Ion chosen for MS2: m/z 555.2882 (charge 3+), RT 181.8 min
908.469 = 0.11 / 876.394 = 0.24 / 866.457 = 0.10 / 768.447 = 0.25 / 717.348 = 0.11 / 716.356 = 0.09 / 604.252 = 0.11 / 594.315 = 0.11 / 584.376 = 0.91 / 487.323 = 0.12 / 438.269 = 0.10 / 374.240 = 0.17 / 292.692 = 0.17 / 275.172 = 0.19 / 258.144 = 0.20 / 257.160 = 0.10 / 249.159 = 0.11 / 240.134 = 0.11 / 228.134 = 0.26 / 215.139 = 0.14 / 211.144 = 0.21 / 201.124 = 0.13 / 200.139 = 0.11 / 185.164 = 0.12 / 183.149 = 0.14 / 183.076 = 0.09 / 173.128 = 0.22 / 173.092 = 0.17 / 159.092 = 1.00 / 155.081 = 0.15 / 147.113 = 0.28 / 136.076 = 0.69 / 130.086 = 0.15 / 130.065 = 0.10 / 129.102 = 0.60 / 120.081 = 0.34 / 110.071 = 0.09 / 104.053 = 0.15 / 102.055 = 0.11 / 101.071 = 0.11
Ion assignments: 101.071 is Q immonium, 102.055 is a1, 129.102 is y1-H2O, 130.086 is y1-NH3, 136.076 is Y immonium, 147.113 is y1, 159.092 is W immonium, 173.092 is a2, 183.076 is b2-H2O, 183.149 is int(PL-CO), 200.139 is int(VQ-CO), 211.144 is int(PL), 228.134 is int(VQ), 257.160 is y2-H2O, 258.144 is y2-NH3, 275.172 is y2, 292.692 is y5^2, 374.240 is y3, 438.269 is int(PLVQ), 487.323 is y4, 584.376 is y5, 594.315 is y9^2, 604.252 is int(KEC(+57.02)W), 716.356 is b6-H2O, 717.348 is b6-NH3, 876.394 is b7-H2O
Candidate: EAYLKEC(+57.02)WPLVQK
Estimated confidence: 99%
Could also be: none
Elemental formula: C77H118N18O21S
Monoisotopic mass: 1662.8440 Da
Precursor mass error: -0.7 ppm
Bond coverage: 6 of 12
From protein: KRR1 small subunit processome component homolog (KRR1, Q13601)
Location: 69-81
Species: Homo sapiens
Measured neutral mass: 1662.843 Da
Residues whose order the peaks leave open: E1-L4, K5-W8

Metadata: The biological source of the sample is Homo sapiens. Experimental condition: material: cell line; strain: PEO1. Protein cleavage by trypsin. For these spectra the fragmentation method was HCD.